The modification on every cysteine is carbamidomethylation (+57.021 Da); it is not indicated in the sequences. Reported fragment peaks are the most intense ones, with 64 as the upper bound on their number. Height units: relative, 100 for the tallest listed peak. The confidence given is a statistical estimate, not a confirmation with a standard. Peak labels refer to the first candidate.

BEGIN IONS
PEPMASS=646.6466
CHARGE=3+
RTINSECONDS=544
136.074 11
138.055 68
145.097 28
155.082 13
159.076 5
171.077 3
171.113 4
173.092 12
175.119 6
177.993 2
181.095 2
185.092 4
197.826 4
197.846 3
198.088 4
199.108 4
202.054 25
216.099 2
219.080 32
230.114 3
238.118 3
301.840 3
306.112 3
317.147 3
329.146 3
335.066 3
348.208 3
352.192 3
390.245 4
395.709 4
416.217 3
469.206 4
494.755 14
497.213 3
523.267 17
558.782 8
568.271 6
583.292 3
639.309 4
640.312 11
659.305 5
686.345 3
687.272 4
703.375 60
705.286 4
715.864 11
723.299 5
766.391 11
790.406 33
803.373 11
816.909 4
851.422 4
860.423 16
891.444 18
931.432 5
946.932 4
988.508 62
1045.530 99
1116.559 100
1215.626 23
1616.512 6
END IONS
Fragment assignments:
y1 +R 175.119
y3 +SK 390.245
y6 +PSE 703.375
y6++ 352.192
y7 +S 790.406
y7++ 395.709
y8 +T 891.444
y9 +P 988.508
y9++ 494.755
y10 +G 1045.530
y10++ 523.267
y11 +A 1116.559
y11++ 558.782
y12 +V 1215.626
y15++ +GSA 715.864
y16++ +T 766.391
y17++ +T 816.909
y18++ +S 860.423
b2 +AM(ox) 219.080
b3 +S 306.112
b8 723.299
y6-NH3 686.345
y18-H2O++ 851.422
b2-CH4SO 155.082
b8-H2O 705.286
int(TG) 159.076
int(AV) 171.113
int(PT-H2O) 181.095
int(SP) 185.092
int(GSA-H2O) 198.088
int(PT) 199.108
int(GSA) 216.099
int(TGSA) 317.147
ID: AM(ox)STTGSAVAGPTSPSESKR (very high)
Modifications: oxidation on M2
Monoisotopic mass: 1936.9160 Da
Precursor error: +1.0 ppm
Bond coverage: 13 of 19
Organism: Sordaria macrospora
Neutral mass: 1936.918 Da
Order not shown by the fragments: A1-M2, G6-A8, P15-E17, S18-K19

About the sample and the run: Taxonomy: Sordaria macrospora. Sample details: strain: R19027 (wild type); genotype: wild type; genome: PRJNA391581; material: mycelium; time: 7 days; medium: BMM liquid medium; method: trypsin digestion, pH 8. Proteins were proteolysed with trypsin.